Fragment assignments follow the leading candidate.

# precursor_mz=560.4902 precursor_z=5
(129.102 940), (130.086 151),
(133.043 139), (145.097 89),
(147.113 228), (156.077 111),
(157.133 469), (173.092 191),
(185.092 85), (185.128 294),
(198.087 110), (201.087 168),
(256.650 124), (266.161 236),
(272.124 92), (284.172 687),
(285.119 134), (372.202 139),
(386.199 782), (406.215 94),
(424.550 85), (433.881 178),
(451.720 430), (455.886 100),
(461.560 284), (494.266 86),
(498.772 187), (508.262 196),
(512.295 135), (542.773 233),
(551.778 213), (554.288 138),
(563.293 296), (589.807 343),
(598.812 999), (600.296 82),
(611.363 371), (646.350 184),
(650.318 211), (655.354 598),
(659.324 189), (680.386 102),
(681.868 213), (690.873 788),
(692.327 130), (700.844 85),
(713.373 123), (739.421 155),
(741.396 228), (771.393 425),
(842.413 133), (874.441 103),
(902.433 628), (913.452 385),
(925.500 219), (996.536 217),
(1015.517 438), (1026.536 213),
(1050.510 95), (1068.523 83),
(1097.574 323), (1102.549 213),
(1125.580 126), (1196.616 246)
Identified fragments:
129.10,a1
130.09,y1-NH3
133.04,Imm-C(cam)
145.10,TA-CO internal
147.11,y1
157.13,AI-CO internal
173.09,TA internal
185.13,AI internal
201.09,AE internal
256.65,b4++
266.16,y2-H2O
272.12,AEA internal
284.17,y2
386.20,b6++
451.72,b7++
498.77,y8++
508.26,b8++
512.30,b4
542.77,b9-H2O++
551.78,b9++
554.29,y9-H2O++
563.29,y9++
589.81,y10-H2O++
598.81,y10++
611.36,b5
646.35,y11-H2O++
650.32,b11-H2O++
655.35,y11++
659.32,b11++
681.87,y12-H2O++
690.87,y12++
700.84,b12-H2O++
739.42,y6
741.40,y13++
771.39,b6
874.44,a7
902.43,b7
925.50,y7
996.54,y8
1015.52,b8
1102.55,b9
1125.58,y9
1196.62,y10
Possible identities: {"[+57.0215]-VQRAVC[+57.0215]MLSNTTAIAEAWARLDHK": "favoured"}
Neutral mass: 2797.415 Da

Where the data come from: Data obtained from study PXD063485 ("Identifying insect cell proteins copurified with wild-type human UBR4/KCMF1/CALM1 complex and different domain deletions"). Taxonomy: Trichoplusia ni. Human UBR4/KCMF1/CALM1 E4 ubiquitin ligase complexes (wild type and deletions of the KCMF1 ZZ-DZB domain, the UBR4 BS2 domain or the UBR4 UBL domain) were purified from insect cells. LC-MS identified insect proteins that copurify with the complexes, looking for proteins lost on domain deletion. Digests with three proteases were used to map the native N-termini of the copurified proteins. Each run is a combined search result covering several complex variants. Conditions of this sample: strain: High Five cells; material: purified recombinant human UBR4/KCMF1/CALM1 complex with copurified insect proteins; extract: HisTrap affinity and size-exclusion purification. Protease for the digest: trypsin. Precursors were fragmented using HCD; instrument: Orbitrap Exploris 480.